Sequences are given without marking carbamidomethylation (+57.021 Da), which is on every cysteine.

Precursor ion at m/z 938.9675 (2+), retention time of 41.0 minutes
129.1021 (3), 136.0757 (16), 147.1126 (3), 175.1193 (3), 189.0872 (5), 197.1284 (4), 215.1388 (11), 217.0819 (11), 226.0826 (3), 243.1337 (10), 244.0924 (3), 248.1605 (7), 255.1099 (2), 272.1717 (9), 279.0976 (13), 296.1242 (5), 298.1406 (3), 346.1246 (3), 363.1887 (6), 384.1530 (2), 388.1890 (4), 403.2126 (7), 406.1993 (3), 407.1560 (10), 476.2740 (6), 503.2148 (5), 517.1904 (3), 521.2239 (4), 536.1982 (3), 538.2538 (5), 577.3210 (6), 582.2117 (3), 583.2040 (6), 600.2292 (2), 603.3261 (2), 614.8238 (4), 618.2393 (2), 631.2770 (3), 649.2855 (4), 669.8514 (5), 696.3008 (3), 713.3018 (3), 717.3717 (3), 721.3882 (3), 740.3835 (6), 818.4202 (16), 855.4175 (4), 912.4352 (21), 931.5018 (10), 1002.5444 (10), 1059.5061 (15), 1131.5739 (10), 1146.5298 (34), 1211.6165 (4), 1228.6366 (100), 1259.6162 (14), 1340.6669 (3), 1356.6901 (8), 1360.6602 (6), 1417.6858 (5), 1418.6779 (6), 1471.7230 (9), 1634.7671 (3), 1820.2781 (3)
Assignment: EIYDQPEALTNTVMPR, 90%
Modifications: none; Chemical formula: C81H129N21O28S; Error: +8.9 ppm; Protein: Glutamine--fructose-6-phosphate aminotransferase [isomerizing] (glmS, B0MBM7); Measured neutral mass: 1875.920 Da; Order not fixed by the main ion series: E1-I2, T12-V13
Assigned peaks:
m/z 136.0757: imm(Y)
m/z 175.1193: y1
m/z 215.1388: a2
m/z 243.1337: b2
m/z 244.0924: internal DQ
m/z 272.1717: y2
m/z 279.0976: internal YD
m/z 298.1406: internal PEA
m/z 388.1890: b3-H2O
m/z 403.2126: y3
m/z 406.1993: b3
m/z 407.1560: internal YDQ
m/z 503.2148: b4-H2O
m/z 521.2239: b4
m/z 603.3261: y5
m/z 614.8238: y11^2
m/z 631.2770: b5-H2O
m/z 649.2855: b5
m/z 669.8514: y12-H2O^2
m/z 717.3717: y6
m/z 818.4202: y7
m/z 931.5018: y8
m/z 1002.5444: y9
m/z 1059.5061: b9
m/z 1131.5739: y10
m/z 1211.6165: y11-NH3
m/z 1228.6366: y11
m/z 1356.6901: y12
m/z 1471.7230: y13
m/z 1634.7671: y14

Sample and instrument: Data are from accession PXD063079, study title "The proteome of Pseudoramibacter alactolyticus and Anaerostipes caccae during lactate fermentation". Species listed for the study: Anaerostipes caccae and Pseudoramibacter alactolyticus. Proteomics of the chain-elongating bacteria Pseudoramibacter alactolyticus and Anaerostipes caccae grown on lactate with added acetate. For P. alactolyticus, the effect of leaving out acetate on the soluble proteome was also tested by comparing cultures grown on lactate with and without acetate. Mid-exponential cell pellets lysed by bead beating in deoxycholate/B-PER, TCA precipitation, reduction/alkylation, trypsin digestion, C18 tip cleanup; label-free nanoLC-MS/MS on Q Exactive, C18, positive mode, Top10 DDA. Conditions of this sample: material: cells; time: mid-exponential phase. Cleavage enzyme: trypsin. Fragment spectra were generated by HCD and measured on Q Exactive.